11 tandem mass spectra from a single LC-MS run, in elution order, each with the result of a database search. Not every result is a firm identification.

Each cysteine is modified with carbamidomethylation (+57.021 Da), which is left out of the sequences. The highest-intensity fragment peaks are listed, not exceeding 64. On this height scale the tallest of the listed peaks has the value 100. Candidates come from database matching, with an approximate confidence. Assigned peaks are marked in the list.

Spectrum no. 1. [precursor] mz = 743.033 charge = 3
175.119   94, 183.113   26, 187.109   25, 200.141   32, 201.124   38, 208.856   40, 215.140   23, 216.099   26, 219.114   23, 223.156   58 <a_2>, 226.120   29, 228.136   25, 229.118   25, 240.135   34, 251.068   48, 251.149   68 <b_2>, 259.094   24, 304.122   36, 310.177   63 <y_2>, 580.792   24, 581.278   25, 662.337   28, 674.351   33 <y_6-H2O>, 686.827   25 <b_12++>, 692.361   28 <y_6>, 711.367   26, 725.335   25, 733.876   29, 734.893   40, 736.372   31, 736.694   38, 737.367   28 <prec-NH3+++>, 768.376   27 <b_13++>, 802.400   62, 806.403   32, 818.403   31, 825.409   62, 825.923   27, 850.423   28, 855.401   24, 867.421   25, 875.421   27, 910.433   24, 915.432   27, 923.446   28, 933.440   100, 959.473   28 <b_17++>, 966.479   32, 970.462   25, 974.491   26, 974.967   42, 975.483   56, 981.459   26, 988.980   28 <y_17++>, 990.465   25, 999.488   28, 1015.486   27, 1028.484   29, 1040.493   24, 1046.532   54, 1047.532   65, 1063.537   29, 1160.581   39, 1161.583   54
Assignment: HLLQVGEETNHNYPDAVYK
Confidence: 0.60
Other candidates: none

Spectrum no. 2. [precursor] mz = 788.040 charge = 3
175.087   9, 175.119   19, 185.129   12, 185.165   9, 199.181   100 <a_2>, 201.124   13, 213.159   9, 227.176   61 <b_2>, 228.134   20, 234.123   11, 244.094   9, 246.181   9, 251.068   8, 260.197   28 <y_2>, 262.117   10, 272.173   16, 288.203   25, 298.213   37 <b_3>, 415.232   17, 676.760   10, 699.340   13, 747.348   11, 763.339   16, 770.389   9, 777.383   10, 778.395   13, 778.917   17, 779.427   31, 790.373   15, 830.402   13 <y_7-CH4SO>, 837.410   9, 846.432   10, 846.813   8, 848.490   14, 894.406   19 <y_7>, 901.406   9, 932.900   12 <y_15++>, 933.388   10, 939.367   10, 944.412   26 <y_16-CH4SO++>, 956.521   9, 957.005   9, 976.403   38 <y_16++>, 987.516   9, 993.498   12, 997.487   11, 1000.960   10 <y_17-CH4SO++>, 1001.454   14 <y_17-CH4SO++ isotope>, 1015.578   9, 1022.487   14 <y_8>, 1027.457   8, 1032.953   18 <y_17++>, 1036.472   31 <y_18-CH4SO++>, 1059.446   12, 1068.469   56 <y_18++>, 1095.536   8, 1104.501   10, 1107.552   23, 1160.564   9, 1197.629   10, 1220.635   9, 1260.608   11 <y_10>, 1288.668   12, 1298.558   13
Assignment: LIALSCDDVDTHKGWM[Oxidation]EDIK
Confidence: 0.90
Other candidates: none

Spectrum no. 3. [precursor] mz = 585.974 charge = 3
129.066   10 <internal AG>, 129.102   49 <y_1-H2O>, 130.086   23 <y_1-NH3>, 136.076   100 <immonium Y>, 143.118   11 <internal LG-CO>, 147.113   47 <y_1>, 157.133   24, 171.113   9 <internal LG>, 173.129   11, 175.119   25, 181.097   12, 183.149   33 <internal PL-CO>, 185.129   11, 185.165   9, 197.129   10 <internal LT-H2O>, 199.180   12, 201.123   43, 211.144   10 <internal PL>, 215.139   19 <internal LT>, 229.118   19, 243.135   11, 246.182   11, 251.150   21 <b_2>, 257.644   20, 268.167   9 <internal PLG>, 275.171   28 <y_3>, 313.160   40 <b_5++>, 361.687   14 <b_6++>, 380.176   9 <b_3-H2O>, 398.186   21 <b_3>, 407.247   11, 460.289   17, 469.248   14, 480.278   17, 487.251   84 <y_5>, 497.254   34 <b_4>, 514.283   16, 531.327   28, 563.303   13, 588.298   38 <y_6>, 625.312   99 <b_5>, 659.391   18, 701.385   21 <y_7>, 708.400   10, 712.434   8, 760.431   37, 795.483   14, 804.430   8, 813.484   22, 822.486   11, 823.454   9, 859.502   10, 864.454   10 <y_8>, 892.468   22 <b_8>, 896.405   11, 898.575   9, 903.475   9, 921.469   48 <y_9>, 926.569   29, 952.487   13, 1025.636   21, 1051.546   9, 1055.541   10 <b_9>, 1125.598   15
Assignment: HLM[Oxidation]VQPLGYLTPDAGK
Confidence: 0.99
Other candidates: none

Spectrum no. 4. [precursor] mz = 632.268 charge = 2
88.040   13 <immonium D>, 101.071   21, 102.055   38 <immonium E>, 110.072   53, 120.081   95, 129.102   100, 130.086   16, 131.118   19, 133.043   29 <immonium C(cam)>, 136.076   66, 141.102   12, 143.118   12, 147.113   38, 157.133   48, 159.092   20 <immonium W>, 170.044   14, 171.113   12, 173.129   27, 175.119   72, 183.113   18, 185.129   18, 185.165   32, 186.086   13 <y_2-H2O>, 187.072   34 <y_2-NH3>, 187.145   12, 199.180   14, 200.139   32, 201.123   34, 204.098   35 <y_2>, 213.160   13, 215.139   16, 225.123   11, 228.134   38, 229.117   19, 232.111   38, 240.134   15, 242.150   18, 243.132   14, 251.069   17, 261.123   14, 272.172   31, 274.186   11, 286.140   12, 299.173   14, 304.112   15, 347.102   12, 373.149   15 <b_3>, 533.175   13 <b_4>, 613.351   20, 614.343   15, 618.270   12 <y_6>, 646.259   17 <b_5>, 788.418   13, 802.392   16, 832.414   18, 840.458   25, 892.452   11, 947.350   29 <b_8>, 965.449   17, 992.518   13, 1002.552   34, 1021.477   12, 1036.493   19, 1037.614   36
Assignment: WGECLEGDLNA
Confidence: 0.90
Other candidates: none

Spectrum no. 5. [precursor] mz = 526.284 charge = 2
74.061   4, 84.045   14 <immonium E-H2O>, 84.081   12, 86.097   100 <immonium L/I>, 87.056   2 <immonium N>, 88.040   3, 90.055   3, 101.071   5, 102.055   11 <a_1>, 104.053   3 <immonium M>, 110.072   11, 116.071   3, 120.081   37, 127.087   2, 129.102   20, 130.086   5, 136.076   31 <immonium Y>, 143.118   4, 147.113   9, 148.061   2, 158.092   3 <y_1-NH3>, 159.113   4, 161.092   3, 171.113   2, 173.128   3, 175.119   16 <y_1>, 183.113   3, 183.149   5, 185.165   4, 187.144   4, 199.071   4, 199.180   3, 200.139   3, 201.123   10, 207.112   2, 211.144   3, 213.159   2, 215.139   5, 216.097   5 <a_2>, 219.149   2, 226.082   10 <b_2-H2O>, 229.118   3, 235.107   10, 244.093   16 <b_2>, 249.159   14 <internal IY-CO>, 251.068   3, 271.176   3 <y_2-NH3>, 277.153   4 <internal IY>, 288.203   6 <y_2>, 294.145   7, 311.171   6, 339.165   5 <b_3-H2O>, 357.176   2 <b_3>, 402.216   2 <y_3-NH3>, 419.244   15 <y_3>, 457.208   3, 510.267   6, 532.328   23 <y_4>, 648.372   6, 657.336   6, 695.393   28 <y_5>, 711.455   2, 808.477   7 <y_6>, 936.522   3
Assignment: ENIYIMLR
Confidence: 0.99
Other candidates: none

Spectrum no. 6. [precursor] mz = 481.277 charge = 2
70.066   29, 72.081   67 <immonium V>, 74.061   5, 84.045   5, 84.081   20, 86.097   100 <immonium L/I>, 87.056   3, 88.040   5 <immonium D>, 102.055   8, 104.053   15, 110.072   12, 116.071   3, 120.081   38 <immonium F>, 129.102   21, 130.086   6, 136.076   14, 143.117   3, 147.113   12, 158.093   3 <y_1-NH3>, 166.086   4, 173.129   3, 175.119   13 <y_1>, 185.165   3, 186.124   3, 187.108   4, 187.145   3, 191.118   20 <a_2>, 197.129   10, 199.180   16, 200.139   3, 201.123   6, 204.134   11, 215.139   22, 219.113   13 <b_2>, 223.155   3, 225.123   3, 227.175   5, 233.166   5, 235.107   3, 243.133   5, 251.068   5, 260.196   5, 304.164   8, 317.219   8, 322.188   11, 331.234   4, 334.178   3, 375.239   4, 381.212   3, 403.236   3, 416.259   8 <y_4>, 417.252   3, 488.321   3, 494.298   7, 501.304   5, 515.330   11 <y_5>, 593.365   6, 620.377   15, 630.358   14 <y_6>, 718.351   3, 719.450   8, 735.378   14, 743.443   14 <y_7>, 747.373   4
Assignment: AFLDVGLAR
Confidence: 0.80
Other candidates: none
Likely co-fragmented peptide: KTVTAMDVVYALK, 3+, precursor 480.27. Ions: 147.11 y_1 | 260.20 y_2 | 331.23 y_3 | 494.30 y_4 | 501.30 b_5 | 593.37 y_5 | 747.37 b_7

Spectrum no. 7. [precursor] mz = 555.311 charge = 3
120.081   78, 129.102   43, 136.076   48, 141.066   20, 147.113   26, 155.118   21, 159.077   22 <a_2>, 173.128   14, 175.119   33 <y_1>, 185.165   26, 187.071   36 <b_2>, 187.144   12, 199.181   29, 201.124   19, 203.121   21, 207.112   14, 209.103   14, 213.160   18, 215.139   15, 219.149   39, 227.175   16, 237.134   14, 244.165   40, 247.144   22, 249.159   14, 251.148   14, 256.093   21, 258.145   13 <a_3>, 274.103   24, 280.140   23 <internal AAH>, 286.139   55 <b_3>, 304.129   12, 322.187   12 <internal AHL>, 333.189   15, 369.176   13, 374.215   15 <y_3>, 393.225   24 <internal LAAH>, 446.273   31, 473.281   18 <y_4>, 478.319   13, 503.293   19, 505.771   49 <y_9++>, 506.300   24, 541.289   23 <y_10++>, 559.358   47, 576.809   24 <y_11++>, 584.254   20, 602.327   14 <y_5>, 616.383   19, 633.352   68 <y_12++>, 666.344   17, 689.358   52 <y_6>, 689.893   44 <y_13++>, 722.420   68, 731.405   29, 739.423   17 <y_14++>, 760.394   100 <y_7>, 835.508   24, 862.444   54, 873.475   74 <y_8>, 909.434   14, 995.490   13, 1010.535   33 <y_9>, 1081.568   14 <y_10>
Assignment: ADVLLAAHLASEVAQR
Confidence: 0.99
Other candidates: none

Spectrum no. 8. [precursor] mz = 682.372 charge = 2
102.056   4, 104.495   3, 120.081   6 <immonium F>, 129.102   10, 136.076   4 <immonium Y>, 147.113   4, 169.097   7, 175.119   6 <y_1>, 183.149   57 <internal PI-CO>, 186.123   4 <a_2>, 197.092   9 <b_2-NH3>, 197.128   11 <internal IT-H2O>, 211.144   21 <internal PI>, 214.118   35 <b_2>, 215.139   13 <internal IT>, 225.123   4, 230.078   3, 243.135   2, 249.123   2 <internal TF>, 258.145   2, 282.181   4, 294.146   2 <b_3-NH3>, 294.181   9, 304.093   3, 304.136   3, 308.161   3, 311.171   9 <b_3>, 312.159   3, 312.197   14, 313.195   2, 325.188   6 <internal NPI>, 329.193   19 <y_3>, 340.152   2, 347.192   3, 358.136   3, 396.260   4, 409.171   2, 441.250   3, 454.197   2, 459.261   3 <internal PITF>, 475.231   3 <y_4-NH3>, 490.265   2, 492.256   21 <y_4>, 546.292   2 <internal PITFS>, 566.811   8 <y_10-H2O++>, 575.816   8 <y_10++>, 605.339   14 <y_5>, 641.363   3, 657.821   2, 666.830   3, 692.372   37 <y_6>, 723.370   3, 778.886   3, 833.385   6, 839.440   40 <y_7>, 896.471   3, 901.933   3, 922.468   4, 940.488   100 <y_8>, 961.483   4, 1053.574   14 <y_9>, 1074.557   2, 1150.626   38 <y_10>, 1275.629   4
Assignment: VNPITFSIYPGR
Confidence: 0.99
Other candidates: none

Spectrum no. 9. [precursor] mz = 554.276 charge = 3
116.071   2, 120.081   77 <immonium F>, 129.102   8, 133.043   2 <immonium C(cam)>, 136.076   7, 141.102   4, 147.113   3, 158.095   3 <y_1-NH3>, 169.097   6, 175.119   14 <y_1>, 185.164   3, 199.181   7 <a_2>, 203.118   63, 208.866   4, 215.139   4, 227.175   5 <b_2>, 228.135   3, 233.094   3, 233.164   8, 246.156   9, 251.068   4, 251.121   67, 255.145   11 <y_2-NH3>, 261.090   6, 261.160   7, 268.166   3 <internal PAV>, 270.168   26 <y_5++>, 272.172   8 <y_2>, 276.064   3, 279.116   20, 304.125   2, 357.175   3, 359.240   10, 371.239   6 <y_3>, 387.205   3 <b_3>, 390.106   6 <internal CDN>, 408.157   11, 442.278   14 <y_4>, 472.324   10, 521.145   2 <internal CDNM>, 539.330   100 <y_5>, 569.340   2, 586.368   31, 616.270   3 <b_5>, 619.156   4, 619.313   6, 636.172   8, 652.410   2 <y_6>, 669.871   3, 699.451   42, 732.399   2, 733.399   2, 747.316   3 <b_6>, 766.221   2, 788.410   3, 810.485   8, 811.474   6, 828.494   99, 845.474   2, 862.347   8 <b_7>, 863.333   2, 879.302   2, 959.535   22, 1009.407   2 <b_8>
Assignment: LICDNMDFIPAVPR
Confidence: 0.99
Other candidates: none
Likely co-fragmented peptide: FMELNLLAR, 2+, precursor 553.80. Ions: 246.16 y_2 | 279.12 b_2 | 359.24 y_3 | 408.16 b_3 | 472.32 y_4 | 586.37 y_5 | 699.45 y_6 | 828.49 y_7 | 959.54 y_8

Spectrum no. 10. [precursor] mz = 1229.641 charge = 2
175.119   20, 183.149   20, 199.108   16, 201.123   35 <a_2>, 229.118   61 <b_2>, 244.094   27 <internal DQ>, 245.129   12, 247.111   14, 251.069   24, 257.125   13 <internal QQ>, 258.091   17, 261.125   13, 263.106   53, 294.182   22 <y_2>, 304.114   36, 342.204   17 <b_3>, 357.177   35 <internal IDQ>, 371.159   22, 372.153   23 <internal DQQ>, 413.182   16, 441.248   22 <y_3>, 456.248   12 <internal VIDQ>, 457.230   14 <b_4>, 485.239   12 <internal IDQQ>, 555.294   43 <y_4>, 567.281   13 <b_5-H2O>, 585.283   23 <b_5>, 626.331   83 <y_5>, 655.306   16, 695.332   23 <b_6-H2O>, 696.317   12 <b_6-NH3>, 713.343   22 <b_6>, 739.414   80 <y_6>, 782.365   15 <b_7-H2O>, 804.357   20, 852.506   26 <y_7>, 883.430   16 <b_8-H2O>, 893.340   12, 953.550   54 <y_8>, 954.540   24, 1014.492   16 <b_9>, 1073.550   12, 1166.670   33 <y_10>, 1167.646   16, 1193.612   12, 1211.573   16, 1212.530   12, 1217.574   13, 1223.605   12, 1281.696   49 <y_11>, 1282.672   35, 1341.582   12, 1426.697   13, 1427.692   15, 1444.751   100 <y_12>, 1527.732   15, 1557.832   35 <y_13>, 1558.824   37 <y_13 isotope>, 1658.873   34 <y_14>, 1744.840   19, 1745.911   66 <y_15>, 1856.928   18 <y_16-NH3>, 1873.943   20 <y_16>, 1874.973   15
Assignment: EVIDQQSTLYDNVTIIANFFK
Confidence: 0.90
Other candidates: none

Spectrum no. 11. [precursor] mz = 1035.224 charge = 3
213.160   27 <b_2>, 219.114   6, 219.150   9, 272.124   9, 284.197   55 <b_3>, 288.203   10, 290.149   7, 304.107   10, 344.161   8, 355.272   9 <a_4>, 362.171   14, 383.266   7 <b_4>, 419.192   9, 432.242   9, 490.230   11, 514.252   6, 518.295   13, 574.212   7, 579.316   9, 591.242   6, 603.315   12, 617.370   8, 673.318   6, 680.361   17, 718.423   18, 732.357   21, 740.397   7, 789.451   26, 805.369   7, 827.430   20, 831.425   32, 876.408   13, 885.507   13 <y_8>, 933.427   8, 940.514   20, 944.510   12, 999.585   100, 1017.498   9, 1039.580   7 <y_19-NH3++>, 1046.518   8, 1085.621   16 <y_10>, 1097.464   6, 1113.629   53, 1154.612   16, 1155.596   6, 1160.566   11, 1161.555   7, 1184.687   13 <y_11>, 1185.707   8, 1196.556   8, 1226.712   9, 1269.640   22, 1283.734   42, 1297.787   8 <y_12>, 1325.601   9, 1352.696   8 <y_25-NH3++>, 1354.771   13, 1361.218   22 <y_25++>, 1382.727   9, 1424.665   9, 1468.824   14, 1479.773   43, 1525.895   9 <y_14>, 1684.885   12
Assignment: VIAVPLGDEDNLNEVEVIVSIGEDVIKPK
Confidence: 0.90
Other candidates: none
Likely co-fragmented peptide: AFAEALEVIPYTLSENAGLNPIATVTELR, 3+, precursor 1034.88. Ions: 219.11 b_2 | 288.20 y_2 | 290.15 b_3 | 419.19 b_4 | 490.23 b_5 | 518.30 y_4 | 603.32 b_6 | 732.36 b_7 | 789.45 y_7 | 831.43 b_8 | 944.51 b_9 | 999.59 y_9 | 1113.63 y_10 | 1226.71 y_11 | 1283.73 y_12 | 1354.77 y_13 | 1468.82 y_14 | 1684.89 y_16

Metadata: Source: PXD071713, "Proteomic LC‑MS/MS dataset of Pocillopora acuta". Biological source: Pocillopora acuta. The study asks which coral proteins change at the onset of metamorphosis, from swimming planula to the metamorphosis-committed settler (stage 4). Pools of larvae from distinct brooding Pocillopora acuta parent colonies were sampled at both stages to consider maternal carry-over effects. Recorded for this sample: material: whole larvae (pool of 10); time: planula larva. The sample was digested using trypsin. Instrument: Q Exactive HF; fragmentation: HCD.